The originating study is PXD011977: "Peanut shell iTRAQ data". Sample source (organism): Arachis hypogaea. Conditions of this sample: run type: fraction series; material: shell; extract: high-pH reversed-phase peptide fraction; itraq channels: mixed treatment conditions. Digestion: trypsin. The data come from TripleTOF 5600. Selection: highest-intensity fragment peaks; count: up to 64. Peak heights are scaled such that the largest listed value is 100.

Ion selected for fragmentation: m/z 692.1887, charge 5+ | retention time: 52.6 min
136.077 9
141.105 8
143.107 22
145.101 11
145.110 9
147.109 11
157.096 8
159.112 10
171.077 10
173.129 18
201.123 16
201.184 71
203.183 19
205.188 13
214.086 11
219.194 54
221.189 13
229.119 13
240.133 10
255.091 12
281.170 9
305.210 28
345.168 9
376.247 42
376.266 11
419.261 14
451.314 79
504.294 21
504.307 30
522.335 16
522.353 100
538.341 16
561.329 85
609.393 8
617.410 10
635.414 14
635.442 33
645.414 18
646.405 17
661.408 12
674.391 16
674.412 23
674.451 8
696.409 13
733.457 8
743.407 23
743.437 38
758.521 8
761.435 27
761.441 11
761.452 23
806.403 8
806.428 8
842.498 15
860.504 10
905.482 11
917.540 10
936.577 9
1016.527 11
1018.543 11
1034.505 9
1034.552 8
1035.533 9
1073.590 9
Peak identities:
cleaved tag	305.210
b1	376.247
y1	451.314
b2	504.307
y2	522.353
b3	561.329
y3	635.442
b4	674.412
b5-H2O	743.437
b5	761.441
b6-H2O	842.498
b6	860.504
b7	917.540
b9-H2O	1073.590
Best hit: (itraq8)-AQGLSVGSSLVEEDK(itraq8)LDLATSLLAK(itraq8) (high, 90%)
Modifications: an iTRAQ 8-plex tag on the N-terminus, an iTRAQ 8-plex tag on K15 and an iTRAQ 8-plex tag on K25
Molecular formula: C131[13C]21H262N37[15N]3O49
Theoretical neutral mass: 3455.9855 Da
Precursor mass error: -22.6 ppm
Share of listed intensity explained: 41%
Bond coverage: 10 of 24
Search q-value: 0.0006